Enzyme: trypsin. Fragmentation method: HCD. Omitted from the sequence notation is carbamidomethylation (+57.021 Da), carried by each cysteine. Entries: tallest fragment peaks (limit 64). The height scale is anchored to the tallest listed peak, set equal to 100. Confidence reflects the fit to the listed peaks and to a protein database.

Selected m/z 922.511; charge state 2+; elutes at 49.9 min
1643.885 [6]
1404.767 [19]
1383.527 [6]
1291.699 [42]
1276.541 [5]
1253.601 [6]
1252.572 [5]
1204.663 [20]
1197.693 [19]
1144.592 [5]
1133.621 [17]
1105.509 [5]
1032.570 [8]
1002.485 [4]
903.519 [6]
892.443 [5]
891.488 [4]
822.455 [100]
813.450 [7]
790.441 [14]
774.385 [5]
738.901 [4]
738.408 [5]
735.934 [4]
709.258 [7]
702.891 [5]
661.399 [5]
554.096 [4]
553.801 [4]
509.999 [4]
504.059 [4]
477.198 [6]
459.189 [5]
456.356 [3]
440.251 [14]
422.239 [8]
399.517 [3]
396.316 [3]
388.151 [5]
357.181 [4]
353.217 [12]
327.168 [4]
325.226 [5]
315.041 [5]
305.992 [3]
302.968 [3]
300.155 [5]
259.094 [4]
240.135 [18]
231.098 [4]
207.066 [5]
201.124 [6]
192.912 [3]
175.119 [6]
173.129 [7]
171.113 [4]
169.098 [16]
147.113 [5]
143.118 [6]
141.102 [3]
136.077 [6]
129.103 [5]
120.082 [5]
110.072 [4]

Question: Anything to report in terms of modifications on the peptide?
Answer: No, none.

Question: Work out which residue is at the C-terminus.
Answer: R, that is, arginine.

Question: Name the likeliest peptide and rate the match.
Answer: SLPAALSATEIEKSISAR
Confidence: confident, 99%
Runners-up: none

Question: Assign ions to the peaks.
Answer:
- 141.102: internal-PA-CO
- 169.098: internal-PA
- 173.129: a(2)
- 175.119: y(1)
- 201.124: b(2)
- 231.098: internal-TE
- 240.135: internal-PAA
- 353.217: internal-LPAA
- 422.239: b(5)-H2O
- 440.251: b(5)
- 661.399: y(6)
- 702.891: y(13)++
- 738.408: y(14)++
- 790.441: y(7)
- 813.450: y(16)-H2O++
- 822.455: y(16)++
- 903.519: y(8)
- 1032.570: y(9)
- 1133.621: y(10)
- 1204.663: y(11)
- 1291.699: y(12)
- 1404.767: y(13)
- 1643.885: y(16)

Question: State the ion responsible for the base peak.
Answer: m/z 822.455 is y(16)++: the last 16 residues (PAALSATEIEKSISAR), charge 2+.

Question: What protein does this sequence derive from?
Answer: Tumor necrosis factor receptor superfamily member 17 (TNFRSF17, Q02223), residues 167 to 184.